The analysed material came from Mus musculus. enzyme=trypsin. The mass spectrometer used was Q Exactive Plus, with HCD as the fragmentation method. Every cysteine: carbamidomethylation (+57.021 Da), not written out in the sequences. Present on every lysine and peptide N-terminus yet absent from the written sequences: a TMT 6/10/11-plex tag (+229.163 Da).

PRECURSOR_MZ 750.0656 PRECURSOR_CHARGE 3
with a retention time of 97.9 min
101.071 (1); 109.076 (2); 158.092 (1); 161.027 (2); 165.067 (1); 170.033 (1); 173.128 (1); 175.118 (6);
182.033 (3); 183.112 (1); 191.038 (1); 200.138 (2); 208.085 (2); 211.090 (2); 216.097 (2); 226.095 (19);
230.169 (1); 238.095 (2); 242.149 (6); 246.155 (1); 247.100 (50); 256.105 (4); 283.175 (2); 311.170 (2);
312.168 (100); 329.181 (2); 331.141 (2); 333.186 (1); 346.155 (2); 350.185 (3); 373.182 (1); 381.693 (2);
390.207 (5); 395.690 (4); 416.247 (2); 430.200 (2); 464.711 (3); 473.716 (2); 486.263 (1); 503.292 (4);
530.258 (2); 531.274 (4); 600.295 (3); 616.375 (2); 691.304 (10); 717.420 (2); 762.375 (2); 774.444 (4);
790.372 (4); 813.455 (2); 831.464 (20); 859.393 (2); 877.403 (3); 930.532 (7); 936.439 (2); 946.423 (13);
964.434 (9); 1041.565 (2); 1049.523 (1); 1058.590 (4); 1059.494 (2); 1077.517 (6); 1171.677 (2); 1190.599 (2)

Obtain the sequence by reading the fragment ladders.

Precursor (3+) at m/z 750.0656: neutral mass 2247.175 Da.

y series, C-terminal end first, starting from the mass of water plus a proton (19.018):
y1 175.118: +156.100 = R
y2 246.155: +71.037 = A
y3 333.186: +87.031 = S
y4 390.207: +57.021 = G
y5 503.292: +113.085 = L/I
y6 616.375: +113.083 = L/I
y7 717.420: +101.045 = T
y8 774.444: +57.024 = G
y9 831.464: +57.020 = G
y10 930.532: +99.068 = V
y11 1058.590: +128.058 = Q
y12 1171.677: +113.087 = L/I
The gap from the last y ion to the whole peptide (MH+) is 1076.51, which corresponds to residues not identified by this step

b ions, from the N-terminus, starting at a proton (1.007):
b1 416.247: +415.240 = W with the terminal +229.16
b2 531.274: +115.027 = D
b3 691.304: +160.030 = C(+57.02)
b4 790.372: +99.068 = V
b5 877.403: +87.031 = S
b6 964.434: +87.031 = S
b7 1077.517: +113.083 = L/I
b8 1190.599: +113.082 = L/I

WDCVSSILQVGGTIIGSAR, calculated mass 2247.188 Da, is the peptide that was matched. Note that the steps do not separate L from I.

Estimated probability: 99%
Fragment assignments: 101.07 [Q immonium], 158.09 [y_1-NH3], 175.12 [y_1], 216.10 [int. GGT], 230.17 [whole tag], 246.16 [y_2], 329.18 [int. GGTI], 333.19 [y_3], 373.18 [y_4-NH3], 390.21 [y_4], 416.25 [b_1], 486.26 [y_5-NH3], 503.29 [y_5], 531.27 [b_2], 616.38 [y_6], 691.30 [b_3], 717.42 [y_7], 762.38 [a_4], 774.44 [y_8], 790.37 [b_4], 813.46 [y_9-H2O], 831.46 [y_9], 859.39 [b_5-H2O], 877.40 [b_5], 930.53 [y_10], 936.44 [a_6], 946.42 [b_6-H2O], 964.43 [b_6], 1041.57 [y_11-NH3], 1049.52 [a_7], 1058.59 [y_11], 1077.52 [b_7], 1171.68 [y_12], 1190.60 [b_8]